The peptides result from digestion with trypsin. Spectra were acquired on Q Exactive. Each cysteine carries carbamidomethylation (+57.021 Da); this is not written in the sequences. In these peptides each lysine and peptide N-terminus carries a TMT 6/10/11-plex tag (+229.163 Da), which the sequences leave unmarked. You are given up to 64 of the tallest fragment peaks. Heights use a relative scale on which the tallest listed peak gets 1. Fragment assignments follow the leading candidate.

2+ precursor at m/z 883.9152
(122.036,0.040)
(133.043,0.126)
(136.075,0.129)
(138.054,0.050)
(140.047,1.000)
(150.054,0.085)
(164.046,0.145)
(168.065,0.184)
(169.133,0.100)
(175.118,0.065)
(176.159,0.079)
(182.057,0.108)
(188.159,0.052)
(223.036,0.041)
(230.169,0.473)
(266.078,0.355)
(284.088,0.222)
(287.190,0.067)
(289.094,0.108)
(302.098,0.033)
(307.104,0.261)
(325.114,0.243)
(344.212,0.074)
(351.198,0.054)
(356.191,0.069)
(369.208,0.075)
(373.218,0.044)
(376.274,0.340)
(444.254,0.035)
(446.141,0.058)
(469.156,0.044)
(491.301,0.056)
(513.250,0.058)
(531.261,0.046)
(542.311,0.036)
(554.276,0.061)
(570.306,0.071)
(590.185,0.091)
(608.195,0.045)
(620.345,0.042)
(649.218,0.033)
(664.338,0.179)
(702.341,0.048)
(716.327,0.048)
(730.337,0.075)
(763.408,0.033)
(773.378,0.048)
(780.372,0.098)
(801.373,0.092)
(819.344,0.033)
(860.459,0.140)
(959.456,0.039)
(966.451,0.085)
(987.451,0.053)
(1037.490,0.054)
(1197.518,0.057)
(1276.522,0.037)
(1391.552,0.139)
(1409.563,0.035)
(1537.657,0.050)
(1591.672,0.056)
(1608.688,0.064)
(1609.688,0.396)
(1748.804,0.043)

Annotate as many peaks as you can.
{"y1 +K": 376.274, "y2 +D": 491.301, "y3 +E": 620.345, "y4 +C": 780.372, "y5 +W": 966.451, "y6 +A": 1037.490, "y7 +C": 1197.518, "b1 +G": 287.190, "b2 +G": 344.212, "b4 +PE": 570.306, "b5 +C": 730.337, "b6 +A": 801.373, "b7 +W": 987.451, "b9 +CE": 1276.522, "b10 +D": 1391.552, "a4": 542.311, "a5": 702.341, "a6": 773.378, "a7": 959.456, "imm C(cam)": 133.043, "intact tag": 230.169}

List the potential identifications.
GGPECAWCEDK, confident

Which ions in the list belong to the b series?
b1, b2, b4, b5, b6, b7, b9 and b10.

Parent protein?
Integrin beta (NEMVEDRAFT_v1g123281, A7SM23), residues 8 to 18.